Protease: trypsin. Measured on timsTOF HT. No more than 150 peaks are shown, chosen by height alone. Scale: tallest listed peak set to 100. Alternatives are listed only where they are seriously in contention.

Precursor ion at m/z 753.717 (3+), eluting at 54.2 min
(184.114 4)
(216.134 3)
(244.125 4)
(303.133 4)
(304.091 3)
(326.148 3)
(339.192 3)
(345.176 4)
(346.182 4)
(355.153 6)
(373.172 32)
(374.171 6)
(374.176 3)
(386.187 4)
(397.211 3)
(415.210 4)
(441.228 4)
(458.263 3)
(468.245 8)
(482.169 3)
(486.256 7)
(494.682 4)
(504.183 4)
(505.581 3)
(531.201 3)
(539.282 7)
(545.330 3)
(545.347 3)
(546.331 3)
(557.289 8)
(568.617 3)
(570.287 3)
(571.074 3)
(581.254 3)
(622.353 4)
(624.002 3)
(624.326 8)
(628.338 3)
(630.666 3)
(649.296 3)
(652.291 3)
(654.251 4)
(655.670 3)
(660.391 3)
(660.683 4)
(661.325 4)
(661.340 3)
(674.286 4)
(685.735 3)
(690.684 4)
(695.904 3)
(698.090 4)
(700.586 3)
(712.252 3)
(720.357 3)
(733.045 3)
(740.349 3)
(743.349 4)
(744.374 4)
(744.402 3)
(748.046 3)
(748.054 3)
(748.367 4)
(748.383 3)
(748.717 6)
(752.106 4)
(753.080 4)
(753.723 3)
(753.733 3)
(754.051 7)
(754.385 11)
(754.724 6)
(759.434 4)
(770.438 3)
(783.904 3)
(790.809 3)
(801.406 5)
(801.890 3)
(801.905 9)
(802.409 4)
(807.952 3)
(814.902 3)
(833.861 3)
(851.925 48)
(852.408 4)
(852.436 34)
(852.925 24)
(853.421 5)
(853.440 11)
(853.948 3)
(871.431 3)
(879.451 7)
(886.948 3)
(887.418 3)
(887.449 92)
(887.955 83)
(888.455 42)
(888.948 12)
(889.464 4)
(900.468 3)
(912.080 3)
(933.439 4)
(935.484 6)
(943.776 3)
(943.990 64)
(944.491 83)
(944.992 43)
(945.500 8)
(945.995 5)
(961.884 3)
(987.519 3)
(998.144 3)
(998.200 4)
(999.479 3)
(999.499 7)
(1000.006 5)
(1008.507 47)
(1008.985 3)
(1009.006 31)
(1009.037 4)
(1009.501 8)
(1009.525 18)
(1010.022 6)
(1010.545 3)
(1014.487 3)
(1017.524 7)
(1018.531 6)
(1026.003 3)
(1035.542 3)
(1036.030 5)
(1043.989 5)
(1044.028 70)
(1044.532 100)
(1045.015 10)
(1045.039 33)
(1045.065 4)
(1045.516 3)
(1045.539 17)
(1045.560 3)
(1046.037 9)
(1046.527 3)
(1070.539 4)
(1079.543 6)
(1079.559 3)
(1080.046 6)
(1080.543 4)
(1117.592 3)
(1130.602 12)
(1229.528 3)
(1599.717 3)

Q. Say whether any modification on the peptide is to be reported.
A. No.

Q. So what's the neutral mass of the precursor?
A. With 1.00728 as the proton mass, (m/z − 1.00728) × 3 = 2258.129 Da.

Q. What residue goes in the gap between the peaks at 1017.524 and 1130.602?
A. Difference 113.078, in line with leucine or isoleucine (L/I) (residue mass 113.084).

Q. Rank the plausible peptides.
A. TAAELATNDEILEEVDRLEK [very strong, 99%]

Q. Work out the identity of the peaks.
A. a3 = 216.134, b3 = 244.125, a4 = 345.176, b4 = 373.172, b4 13C = 374.176, a5 = 458.263, b5-H2O = 468.245, b5 = 486.256, b6-H2O = 539.282, y4 = 545.347, b6 = 557.289, y10 2+ = 622.353, y12 2+ = 744.374, prec-NH3 3+ = 748.046, prec-NH3 3+ 13C = 748.383, prec-NH3 3+ 13C2 = 748.717, y6 = 759.434, y13 2+ = 801.406, y13 2+ 13C = 801.905, y13 2+ 13C2 = 802.409, y14 2+ = 851.925, b9 = 887.418, y15 2+ = 887.449, y15 2+ 13C = 887.955, y15 2+ 13C2 = 888.455, y15 2+ 13C3 = 888.948, y16-NH3 2+ = 935.484, y16 2+ = 943.990, y16 2+ 13C = 944.491, y16 2+ 13C2 = 944.992, y16 2+ 13C3 = 945.500, y8-H2O = 999.499, y17 2+ = 1008.507, y17 2+ 13C = 1009.006, y17 2+ 13C2 = 1009.501, y8 = 1017.524, y8 13C = 1018.531, y18 2+ = 1044.028, y18 2+ 13C = 1044.532, y18 2+ 13C2 = 1045.039, y18 2+ 13C3 = 1045.539, y19-H2O 2+ = 1070.539, y19 2+ = 1079.543, y19 2+ 13C = 1080.046, y19 2+ 13C2 = 1080.543, y9 = 1130.602

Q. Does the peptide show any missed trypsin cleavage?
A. 1 missed: after R17.